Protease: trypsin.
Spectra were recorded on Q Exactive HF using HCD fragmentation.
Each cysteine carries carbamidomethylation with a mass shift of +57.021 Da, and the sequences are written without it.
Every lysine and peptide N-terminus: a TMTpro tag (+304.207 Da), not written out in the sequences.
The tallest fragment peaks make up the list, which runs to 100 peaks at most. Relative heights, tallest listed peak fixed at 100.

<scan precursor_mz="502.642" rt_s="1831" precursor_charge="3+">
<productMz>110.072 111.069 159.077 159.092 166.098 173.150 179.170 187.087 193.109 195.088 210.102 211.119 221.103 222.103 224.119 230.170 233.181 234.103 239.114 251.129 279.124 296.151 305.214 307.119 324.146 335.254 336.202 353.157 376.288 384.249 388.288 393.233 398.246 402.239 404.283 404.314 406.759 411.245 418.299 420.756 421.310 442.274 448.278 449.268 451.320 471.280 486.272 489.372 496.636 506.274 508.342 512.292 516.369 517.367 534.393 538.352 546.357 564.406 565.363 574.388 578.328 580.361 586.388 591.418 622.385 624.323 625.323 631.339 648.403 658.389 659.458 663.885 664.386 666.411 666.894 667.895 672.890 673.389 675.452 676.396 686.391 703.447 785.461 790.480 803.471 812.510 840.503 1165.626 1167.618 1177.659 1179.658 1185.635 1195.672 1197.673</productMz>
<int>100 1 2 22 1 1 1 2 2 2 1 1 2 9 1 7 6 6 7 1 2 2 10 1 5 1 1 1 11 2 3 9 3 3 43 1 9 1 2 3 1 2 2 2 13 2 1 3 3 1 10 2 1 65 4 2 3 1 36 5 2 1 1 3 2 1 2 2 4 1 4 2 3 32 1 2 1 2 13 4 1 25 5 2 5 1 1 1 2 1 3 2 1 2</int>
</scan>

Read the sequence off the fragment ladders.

Precursor: m/z 502.642; charge: 3+; neutral mass: 1504.904 Da.

Start at 19.018 (water plus a proton) and follow the y series from the C-terminus:
y1 451.320: +432.302 = K(+304.21)
y2 508.342: +57.022 = G
y3 565.363: +57.021 = G
y4 666.411: +101.048 = T
y5 803.471: +137.060 = H
Interval from the last y ion to the full peptide (MH+): 702.44 = a gap of unknown composition

We read the b series from the N-terminus, starting from a proton (1.007):
b1 404.283: +403.276 = V with the terminal +304.21
b2 517.367: +113.084 = L/I
b3 703.447: +186.080 = W
b4 840.503: +137.056 = H

The peptide comes out as VLWHTGGK, calculated mass 1504.901 Da. The mass differences alone cannot distinguish L from I.

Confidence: 99%
Identified fragments: 110.072 imm(H), 159.077 TG internal, 159.092 imm(W), 211.119 HT-28 internal, 221.103 HT-18 internal, 239.114 HT internal, 296.151 WH-28 internal, 305.214 whole tag, 324.146 WH internal, 353.157 HTGG internal, 376.288 a1, 393.233 y5-18^2, 402.239 y5^2, 404.283 b1, 420.756 b4^2, 451.320 y1, 471.280 b5^2, 486.272 y6-18^2, 489.372 a2, 496.636 parent-18^3, 508.342 y2, 517.367 b2, 565.363 y3, 648.403 y4-18, 666.411 y4, 675.452 a3, 703.447 b3, 785.461 y5-18, 803.471 y5, 812.510 a4, 840.503 b4